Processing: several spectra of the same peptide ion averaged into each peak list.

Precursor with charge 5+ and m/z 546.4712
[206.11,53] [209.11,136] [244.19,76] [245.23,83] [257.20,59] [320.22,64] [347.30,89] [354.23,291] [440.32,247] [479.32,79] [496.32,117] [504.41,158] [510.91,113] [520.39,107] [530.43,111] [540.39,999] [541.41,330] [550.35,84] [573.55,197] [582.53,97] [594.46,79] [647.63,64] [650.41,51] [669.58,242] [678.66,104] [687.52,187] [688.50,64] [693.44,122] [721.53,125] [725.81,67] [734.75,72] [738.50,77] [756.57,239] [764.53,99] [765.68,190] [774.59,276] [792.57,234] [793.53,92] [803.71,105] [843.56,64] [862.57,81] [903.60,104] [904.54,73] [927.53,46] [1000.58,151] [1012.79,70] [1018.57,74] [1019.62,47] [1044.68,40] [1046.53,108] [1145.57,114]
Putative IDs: {"ENQAAEHFHVPLLHSPFSFTTYR": "confident, 99%"}
Modifications: none
Elemental formula: C126H178N34O35
Monoisotopic mass: 2727.3194 Da
Peak labels:
y4 540.39
y5 +F 687.52
y6 +S 774.59
y8 +PF 1018.57
b2 +EN 244.19
b8 927.53
b10++ +HV 582.53
b20+++ 764.53
y2-H2O 320.22
y6-H2O 756.57
y7-H2O 903.60
y8-H2O 1000.58
b3-H2O 354.23
b5-H2O 496.32
b9-H2O 1046.53
b14-H2O++ 803.71
b18-H2O++ 1012.79
y11-H2O++ or y5-H2O 669.58
y11++ or b12-H2O++ 678.66
b10-H2O or b20++ 1145.57
y4 M+1 541.41
y5 M+1 688.50
y8 M+1 1019.62

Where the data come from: The sample under study is from Zea mays. These are HCD spectra. Fragments were measured at unit resolution, so match them within 0.5 m/z.